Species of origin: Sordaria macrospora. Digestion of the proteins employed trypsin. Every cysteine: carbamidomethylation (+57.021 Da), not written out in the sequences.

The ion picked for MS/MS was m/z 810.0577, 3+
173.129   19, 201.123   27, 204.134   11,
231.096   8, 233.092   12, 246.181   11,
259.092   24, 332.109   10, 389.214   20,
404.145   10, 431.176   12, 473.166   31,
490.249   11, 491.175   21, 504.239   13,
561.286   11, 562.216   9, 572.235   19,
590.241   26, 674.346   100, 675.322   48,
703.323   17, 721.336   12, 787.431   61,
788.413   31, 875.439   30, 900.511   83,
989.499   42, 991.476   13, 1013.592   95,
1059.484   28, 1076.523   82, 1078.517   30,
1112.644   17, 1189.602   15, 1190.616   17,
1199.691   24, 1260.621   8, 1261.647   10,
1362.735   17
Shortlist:
1. VTDDMIYTSAAALSNSLNADEVK - confident, 99%
Modified residues: none
Elemental formula: C102H166N26O40S
Monoisotopic mass: 2427.1475 Da
Mass error: +1.5 ppm
Bond coverage: 13 of 22
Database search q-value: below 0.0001
Protein match: Malic enzyme (SMACR_02528, A0A8S8ZTS4)
Location: 774-796
Species: Sordaria macrospora
Neutral mass: 2427.151 Da
Marked peaks:
a2 173.129
b2 201.123
y2 246.181
internal-TDD 332.109
b4 431.176
y4 490.249
y5 561.286
b5 562.216
y6 675.322
y7 788.413
y8 875.439
y9 989.499
y10-NH3 1059.484
y10 1076.523
y11 1189.602
y12 1260.621